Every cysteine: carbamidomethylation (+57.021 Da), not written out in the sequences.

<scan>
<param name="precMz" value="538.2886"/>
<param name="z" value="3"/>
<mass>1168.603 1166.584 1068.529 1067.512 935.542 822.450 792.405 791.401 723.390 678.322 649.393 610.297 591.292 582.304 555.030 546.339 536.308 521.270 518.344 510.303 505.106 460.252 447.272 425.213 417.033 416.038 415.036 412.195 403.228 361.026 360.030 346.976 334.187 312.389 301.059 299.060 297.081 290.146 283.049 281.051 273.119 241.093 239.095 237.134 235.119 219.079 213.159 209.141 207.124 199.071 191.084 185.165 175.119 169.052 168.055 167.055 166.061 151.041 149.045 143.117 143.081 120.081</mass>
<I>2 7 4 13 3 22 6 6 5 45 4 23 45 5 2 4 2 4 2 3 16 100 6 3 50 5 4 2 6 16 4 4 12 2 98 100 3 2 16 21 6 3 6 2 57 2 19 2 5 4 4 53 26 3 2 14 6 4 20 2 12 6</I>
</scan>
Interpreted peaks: 175.119: y1 +R, 290.146: y2 +D, 403.228: y3 +I, 460.252: y4 +G, 591.292: y5 +M, 678.322: y6 +S, 791.401: y7 +L, 1067.512: y9 +FE, 1166.584: y10 +V, 213.159: b2 +VL, 447.272: b4 +PH, 546.339: b5 +V, 822.450: b7 +FE, 935.542: b8 +L, 273.119: y2-NH3, 185.165: a2, 518.344: a5, 334.187: PHV internal, 610.297: PHVFE internal, 120.081: F immonium, 792.405: y7 isotope
Suggested sequence: VLPHVFELSMGIDR - firm
Modifications: none
Mass error: -0.2 ppm
Bond coverage: 10 of 13
From protein: glycine--tRNA ligase (glyS, A0A060HNI3)
Residues: 380-393
Organism: Nitrososphaera viennensis
Neutral mass: 1611.844 Da

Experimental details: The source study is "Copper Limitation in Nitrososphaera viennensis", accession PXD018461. The specimen is from Nitrososphaera viennensis EN76. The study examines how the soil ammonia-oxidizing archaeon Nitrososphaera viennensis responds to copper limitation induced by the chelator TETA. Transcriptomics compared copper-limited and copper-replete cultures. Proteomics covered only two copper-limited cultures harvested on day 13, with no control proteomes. Conditions of this sample: strain: EN76; material: cells; treatment: copper limitation (TETA chelator); time: 13 days; extract: TRIzol protein extract. Proteins were subjected to digestion with trypsin. Spectrometer: Q Exactive Plus. The peak lists were processed by MaxQuant, which moves fragments of known charge to their 1+ m/z.